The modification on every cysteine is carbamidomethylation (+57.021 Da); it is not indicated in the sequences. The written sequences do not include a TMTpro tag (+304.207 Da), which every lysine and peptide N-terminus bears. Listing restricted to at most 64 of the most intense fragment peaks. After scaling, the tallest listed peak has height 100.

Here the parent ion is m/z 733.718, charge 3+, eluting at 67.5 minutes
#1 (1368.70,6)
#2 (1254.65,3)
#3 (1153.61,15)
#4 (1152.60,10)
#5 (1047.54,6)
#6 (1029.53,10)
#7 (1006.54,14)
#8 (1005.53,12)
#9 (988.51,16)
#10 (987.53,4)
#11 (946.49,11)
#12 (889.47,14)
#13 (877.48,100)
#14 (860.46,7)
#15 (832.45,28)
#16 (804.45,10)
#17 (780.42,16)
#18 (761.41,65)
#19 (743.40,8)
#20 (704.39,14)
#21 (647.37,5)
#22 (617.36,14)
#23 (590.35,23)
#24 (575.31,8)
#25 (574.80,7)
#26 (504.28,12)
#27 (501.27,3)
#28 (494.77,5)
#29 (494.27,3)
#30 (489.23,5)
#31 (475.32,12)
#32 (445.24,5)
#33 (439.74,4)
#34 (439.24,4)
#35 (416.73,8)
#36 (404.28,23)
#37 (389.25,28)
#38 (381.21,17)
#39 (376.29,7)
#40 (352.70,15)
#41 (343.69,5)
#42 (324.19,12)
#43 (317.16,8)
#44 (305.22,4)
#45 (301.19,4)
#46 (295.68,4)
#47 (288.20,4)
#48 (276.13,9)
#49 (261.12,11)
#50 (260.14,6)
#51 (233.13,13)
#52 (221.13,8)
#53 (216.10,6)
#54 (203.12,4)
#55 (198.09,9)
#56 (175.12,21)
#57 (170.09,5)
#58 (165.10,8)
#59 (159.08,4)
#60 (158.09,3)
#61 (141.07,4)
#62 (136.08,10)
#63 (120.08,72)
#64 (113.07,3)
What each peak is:
175.12 y1
288.20 y2
389.25 y3
504.28 y4
617.36 y5
780.42 y6
877.48 y7
439.24 y7(2+)
1005.53 y8
1152.60 y9
404.28 b1
475.32 b2
590.35 b3
647.37 b4
704.39 b5
761.41 b6
832.45 b7
889.47 b8
946.49 b9
1047.54 b10
158.09 y1-17
860.46 y7-17
987.53 y8-18
988.51 y8-17
494.27 y8-18(2+)
743.40 b6-18
1029.53 b10-18
376.29 a1
804.45 a7
141.07 int GT-18
159.08 int GT
198.09 int GGT-18
216.10 int GGT
233.13 int PY-28
261.12 int PY
276.13 int FQ
489.23 int PYLD
120.08 imm. F
136.08 imm. Y
305.22 cleaved tag
439.74 y7(2+) isotope
1006.54 y8 isotope
Peptide matches:
#1 VADGGGAGGTFQPYLDTLR	confident
Chemical formula: C91[13C]7H152N24[15N]2O31 | From protein: Signal recognition particle receptor subunit beta (SRPRB, Q9Y5M8) | Residues: 9-27 | Precursor neutral mass: 2198.132 Da

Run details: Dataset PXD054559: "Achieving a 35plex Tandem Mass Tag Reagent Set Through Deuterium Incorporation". In terms of species, the sample is from Homo sapiens. Recorded for this sample: material: cells. The digest was prepared with trypsin. Dissociation method: HCD.